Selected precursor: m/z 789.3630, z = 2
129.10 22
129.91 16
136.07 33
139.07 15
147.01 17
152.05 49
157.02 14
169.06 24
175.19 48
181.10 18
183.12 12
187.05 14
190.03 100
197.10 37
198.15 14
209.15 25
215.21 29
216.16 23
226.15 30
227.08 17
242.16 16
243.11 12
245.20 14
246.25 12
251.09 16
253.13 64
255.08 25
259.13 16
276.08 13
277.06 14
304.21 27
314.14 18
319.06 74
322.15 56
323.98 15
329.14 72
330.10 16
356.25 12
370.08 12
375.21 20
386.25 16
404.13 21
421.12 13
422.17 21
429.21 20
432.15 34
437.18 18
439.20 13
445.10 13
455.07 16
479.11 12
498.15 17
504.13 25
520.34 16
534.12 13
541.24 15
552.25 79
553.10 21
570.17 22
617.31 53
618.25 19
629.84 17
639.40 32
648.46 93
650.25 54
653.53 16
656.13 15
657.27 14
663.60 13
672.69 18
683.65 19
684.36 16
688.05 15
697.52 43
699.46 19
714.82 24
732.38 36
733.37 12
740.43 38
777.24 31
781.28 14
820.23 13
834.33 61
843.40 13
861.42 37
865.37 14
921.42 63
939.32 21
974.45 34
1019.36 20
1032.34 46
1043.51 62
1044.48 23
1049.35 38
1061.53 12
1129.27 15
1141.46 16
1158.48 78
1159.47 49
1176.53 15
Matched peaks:
- a2 or y1-H2O, 157.02
- y1, 175.19
- y2-NH3, 259.13
- y2, 276.08
- b3-H2O, 304.21
- b3, 322.15
- y3, 375.21
- b8-H3PO4^2+, 432.15
- b4, 437.18
- y4, 504.13
- y5, 617.31
- y5 isotope, 618.25
- y11-H3PO4^2+, 648.46
- y11^2+, 697.52
- y6, 732.38
- y6 isotope, 733.37
- precursor-H3PO4^2+, 740.43
- y7-H2O, 843.40
- y7, 861.42
- y8, 974.45
- y9-H3PO4, 1043.51
- y9-H3PO4 isotope, 1044.48
- y9, 1141.46
- y10-H3PO4, 1158.48
- y10-H3PO4 isotope, 1159.47
Suggested sequence: LAHDS(+79.97)LEDLEVTR - 0.99
PTMs: phosphorylation on S5
Molecular formula: C63H105N18O27P
Precursor error: -1.2 ppm
Matched intensity: 32%
Species: Mus musculus
Residues whose order the peaks leave open: L1-A2

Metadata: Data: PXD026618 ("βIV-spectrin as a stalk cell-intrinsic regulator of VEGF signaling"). The analysed material came from Mus musculus. Sample conditions: material: endothelial cells; extract: phosphopeptide enrichment, TiO2. Tandem mass spectra were obtained on Orbitrap Fusion Lumos. Low-resolution MS/MS; allow 0.5 m/z on fragment masses.